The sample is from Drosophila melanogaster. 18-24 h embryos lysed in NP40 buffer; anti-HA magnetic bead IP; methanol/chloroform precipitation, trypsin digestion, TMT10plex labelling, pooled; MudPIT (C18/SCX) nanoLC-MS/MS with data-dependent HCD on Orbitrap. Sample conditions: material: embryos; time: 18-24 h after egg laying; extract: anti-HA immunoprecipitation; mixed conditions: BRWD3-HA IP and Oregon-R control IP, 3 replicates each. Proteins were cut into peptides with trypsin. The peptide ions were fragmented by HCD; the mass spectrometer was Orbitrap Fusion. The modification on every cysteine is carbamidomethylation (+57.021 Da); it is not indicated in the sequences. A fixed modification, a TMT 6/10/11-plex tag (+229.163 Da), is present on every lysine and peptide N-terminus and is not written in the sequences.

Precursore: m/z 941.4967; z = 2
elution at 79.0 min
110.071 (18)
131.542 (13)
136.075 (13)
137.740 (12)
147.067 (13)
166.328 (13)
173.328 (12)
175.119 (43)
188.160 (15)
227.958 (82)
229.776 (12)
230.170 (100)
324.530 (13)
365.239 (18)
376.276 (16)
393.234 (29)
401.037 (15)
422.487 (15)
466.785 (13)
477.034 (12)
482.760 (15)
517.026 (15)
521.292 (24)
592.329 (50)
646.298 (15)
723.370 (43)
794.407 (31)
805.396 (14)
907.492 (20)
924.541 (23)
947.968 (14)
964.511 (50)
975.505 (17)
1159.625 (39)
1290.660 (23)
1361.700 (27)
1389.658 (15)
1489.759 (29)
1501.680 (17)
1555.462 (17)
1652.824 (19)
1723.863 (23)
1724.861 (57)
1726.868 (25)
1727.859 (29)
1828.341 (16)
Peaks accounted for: 230.170 tag ion, 964.511 b8, 592.329 b4, 175.119 y1, 723.370 b5, 1159.625 y12, 794.407 b6, 1489.759 y16, 393.234 b1, 1361.700 y14, 521.292 b3, 1290.660 y13, 907.492 b7, 365.239 a1, 975.505 y10, 805.396 y8, 136.075 imm(Y)
Sequence: YGAAMALGIACAGTGLR
Estimated probability: 99%
Chemical formula: C78[13C]4H137N22[15N]O23S2; Precursor error: -0.8 ppm; Backbone bonds with an ion: 9 of 16; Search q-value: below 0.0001; Protein match: 26S proteasome non-ATPase regulatory subunit 1 (Rpn2, Q9V3P6); Position in protein: 665-681; Species: Drosophila melanogaster; Neutral mass: 1880.979 Da